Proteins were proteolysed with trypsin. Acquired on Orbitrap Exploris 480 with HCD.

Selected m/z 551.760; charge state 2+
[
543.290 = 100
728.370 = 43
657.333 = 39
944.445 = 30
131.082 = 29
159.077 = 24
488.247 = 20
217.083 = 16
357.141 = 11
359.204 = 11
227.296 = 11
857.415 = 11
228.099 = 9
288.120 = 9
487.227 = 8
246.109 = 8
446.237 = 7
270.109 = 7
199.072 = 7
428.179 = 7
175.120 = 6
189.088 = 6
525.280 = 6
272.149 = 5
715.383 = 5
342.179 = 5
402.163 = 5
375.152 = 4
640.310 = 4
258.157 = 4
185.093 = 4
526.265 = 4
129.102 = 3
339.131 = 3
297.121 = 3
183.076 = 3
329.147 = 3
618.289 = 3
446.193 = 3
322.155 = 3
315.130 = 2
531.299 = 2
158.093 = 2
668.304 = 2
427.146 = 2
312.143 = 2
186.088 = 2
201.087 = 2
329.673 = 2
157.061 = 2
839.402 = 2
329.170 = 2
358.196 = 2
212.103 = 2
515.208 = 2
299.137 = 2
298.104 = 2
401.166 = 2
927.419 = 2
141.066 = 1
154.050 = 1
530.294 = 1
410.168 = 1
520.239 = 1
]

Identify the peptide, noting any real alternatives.
- SASEANPSPSR (0.99)

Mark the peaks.
175.12 [y1 +R]; 359.20 [y3 +PS]; 446.24 [y4 +S]; 543.29 [y5 +P]; 272.15 [y5(2+)]; 657.33 [y6 +N]; 329.17 [y6(2+)]; 728.37 [y7 +A]; 857.42 [y8 +E]; 944.45 [y9 +S]; 159.08 [b2 +SA]; 246.11 [b3 +S]; 375.15 [b4 +E]; 446.19 [b5 +A]; 158.09 [y1-NH3]; 342.18 [y3-NH3]; 525.28 [y5-H2O]; 526.27 [y5-NH3]; 640.31 [y6-NH3]; 839.40 [y8-H2O]; 927.42 [y9-NH3]; 141.07 [b2-H2O]; 228.10 [b3-H2O]; 357.14 [b4-H2O]; 428.18 [b5-H2O]; 131.08 [a2]; 183.08 [int(EA-H2O)]; 185.09 [int(PS)]; 186.09 [int(AN)]; 189.09 [int(SE-CO)]; 199.07 [int(SE-H2O)]; 201.09 [int(EA)]; 212.10 [int(NP)]; 217.08 [int(SE)]; 270.11 [int(ASE-H2O)]; 288.12 [int(ASE)]; 297.12 [int(EAN-H2O)]; 299.14 [int(NPS)]; 315.13 [int(EAN)]; 402.16 [int(SEAN)]

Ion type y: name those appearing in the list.
y1, y3, y4, y5, y6, y7, y8 and y9.

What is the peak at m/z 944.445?
m/z 944.445: y9, the last 9 residues (SEANPSPSR), charge 1+.